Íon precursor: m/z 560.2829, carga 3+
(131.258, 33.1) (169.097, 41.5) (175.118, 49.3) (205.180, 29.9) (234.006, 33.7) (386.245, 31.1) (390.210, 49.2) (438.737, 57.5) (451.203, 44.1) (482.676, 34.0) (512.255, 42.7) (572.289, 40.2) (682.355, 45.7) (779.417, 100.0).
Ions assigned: b_2-NH3 = 169.097, y_1 = 175.118, b_4 = 386.245, y_7^2 = 390.210, y_8^2 = 438.737, y_4 = 512.255, y_6 = 682.355, y_7 = 779.417
Best candidate: KGTVAC(cam)GEPPAVEHAR
Est. probability: 0.90
Chemical formula: C70H115N23O23S
Precursor mass error: +0.7 ppm
Explained intensity: 66%
Bond coverage: 6 of 15
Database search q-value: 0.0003
Observed mass: 1677.827 Da

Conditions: organism=Rattus rattus. Bone decalcified in 10% formic acid; the insoluble pellet was extracted with guanidine hydrochloride, buffer-exchanged, reduced, alkylated, trypsin-digested and C18-desalted; nanoLC-MS/MS on a Q Exactive Plus with a top-10 DDA method. Sample details: material: limb bone; extract: acid-insoluble guanidine hydrochloride extract. Proteins were digested with trypsin.